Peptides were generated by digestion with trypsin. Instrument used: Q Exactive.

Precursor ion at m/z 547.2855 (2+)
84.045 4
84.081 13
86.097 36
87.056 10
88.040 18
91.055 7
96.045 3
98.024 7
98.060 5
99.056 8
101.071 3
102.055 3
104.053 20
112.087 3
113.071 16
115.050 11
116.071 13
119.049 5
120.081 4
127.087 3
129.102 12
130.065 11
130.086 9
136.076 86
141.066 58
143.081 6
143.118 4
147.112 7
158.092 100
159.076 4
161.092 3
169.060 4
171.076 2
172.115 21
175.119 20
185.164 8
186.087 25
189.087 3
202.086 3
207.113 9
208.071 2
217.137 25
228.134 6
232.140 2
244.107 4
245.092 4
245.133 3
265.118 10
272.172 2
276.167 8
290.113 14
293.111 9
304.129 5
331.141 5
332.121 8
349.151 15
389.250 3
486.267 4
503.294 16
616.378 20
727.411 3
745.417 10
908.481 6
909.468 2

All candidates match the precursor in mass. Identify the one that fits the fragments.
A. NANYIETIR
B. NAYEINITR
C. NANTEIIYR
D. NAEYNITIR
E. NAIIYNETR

B

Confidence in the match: high
Ions assigned: {"175.119": "y1 +R", "276.167": "y2 +T", "389.250": "y3 +I", "503.294": "y4 +N", "616.378": "y5 +I", "745.417": "y6 +E", "908.481": "y7 +Y", "186.087": "b2 +NA", "349.151": "b3 +Y", "486.267": "y4-NH3", "727.411": "y6-H2O", "169.060": "b2-NH3", "331.141": "b3-H2O", "332.121": "b3-NH3", "87.056": "a1", "158.092": "a2", "228.134": "IN internal", "265.118": "YE-CO internal", "293.111": "YE internal", "84.045": "Imm-E-H2O", "86.097": "Imm-L/I", "102.055": "Imm-E", "112.087": "Imm-R-NH3", "136.076": "Imm-Y"}